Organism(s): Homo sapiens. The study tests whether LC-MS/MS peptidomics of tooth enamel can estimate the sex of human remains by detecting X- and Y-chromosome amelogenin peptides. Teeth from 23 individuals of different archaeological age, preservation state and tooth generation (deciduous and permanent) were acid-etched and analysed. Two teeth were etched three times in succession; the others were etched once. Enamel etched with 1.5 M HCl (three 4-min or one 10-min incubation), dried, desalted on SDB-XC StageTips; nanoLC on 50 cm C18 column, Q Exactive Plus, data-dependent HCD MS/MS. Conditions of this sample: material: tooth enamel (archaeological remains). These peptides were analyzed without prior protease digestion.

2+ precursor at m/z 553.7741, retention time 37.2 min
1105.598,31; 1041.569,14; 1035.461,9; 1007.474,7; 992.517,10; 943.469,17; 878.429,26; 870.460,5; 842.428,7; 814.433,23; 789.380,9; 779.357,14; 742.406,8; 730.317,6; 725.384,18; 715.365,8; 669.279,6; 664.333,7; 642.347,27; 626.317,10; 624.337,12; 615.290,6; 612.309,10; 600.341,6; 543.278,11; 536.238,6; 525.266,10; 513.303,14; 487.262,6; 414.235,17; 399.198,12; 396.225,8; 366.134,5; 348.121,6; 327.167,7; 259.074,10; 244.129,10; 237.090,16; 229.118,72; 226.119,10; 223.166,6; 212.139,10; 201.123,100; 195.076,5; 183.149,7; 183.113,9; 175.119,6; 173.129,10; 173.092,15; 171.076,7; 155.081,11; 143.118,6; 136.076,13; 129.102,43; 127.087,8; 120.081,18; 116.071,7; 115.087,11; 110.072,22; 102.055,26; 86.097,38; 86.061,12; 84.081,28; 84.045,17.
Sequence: VEVDKAVEM[Oxidation]A
P(correct): 0.99
PTMs: oxidation on M9
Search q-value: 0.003
From protein: Matrix metalloproteinase-20 (MMP20, O60882)
Position in protein: 136-145
Protein's organism: Homo sapiens
Neutral mass: 1105.534 Da
Order taken from the database: M9-A10
Assigned peaks:
- 84.045: imm(E-H2O)
- 84.081: imm(K-NH3)
- 102.055: imm(E)
- 173.092: y2-CH4SO
- 201.123: a2
- 229.118: b2
- 237.090: y2
- 348.121: y3-H2O
- 366.134: y3
- 414.235: internal VDKA
- 536.238: y5
- 624.337: b6-H2O
- 642.347: b6
- 664.333: y6
- 715.365: y7-CH4SO
- 779.357: y7
- 814.433: y8-CH4SO
- 870.460: b8
- 878.429: y8
- 943.469: y9-CH4SO
- 1007.474: y9